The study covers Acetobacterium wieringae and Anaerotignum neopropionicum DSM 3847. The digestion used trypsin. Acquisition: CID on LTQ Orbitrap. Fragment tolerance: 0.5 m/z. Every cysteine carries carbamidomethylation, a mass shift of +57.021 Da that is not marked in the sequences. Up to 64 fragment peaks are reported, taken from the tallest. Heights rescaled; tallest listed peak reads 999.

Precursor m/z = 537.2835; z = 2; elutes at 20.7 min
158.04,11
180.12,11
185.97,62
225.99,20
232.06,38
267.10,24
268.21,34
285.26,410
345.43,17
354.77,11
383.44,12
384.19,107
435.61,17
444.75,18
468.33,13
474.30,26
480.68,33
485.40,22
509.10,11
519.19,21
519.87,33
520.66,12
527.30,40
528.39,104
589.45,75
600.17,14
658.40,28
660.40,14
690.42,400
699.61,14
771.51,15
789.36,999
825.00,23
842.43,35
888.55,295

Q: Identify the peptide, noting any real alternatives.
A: NAVVTDELGR, probability 0.99

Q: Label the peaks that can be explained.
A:
  185.97 b2+
  232.06 y2+
  267.10 b3-H2O+
  268.21 b3-NH3+
  285.26 b3+
  384.19 b4+
  474.30 y4+
  485.40 b5+
  528.39 prec-H2O++
  589.45 y5+
  690.42 y6+
  789.36 y7+
  842.43 b8+
  888.55 y8+

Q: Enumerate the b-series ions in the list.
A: b2, b3, b4, b5 and b8.

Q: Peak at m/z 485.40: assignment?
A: The signal at m/z 485.40 corresponds to b5+, namely the first 5 residues (NAVVT), charge 1+.

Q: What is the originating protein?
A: ABC transporter substrate-binding protein (FXB42_10660, A0A5D0WLT4, Acetobacterium wieringae), residues 78 to 87.

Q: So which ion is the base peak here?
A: m/z: 789.36 | Ion: y7+ | Description: the last 7 residues (VTDELGR), charge 1+